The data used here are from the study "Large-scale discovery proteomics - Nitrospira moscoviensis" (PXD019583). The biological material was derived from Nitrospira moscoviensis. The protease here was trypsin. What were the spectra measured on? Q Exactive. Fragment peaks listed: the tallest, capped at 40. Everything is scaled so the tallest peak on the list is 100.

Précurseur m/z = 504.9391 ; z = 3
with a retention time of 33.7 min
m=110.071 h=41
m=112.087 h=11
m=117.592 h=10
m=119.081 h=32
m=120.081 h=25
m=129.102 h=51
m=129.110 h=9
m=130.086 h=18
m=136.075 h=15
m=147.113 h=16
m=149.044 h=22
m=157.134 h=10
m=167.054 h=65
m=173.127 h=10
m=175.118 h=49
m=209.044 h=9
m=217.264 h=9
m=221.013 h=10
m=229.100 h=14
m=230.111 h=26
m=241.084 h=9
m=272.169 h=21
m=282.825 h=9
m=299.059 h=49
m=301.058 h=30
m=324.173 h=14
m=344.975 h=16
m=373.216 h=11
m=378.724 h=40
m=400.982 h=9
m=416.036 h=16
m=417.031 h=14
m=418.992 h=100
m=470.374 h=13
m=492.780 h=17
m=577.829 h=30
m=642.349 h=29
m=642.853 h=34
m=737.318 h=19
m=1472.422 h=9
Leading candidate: TQEAVIDAVGRPTR
Confidence: very high
Competing matches: none found
Elemental formula: C63H109N21O22
Theoretical neutral mass: 1511.8056 Da
Error: -6.7 ppm
Cleavages seen: 7 of 13
Organism: Nitrospira moscoviensis
Order not shown by the fragments: T1-Q2, A4-V5, A8-R11, P12-T13
Peak annotations: 175.118 is y1, 373.216 is y3, 378.724 is y7(2+), 492.780 is y9(2+), 577.829 is y11(2+), 230.111 is b2, 642.349 is b6, 112.087 is Imm-R-NH3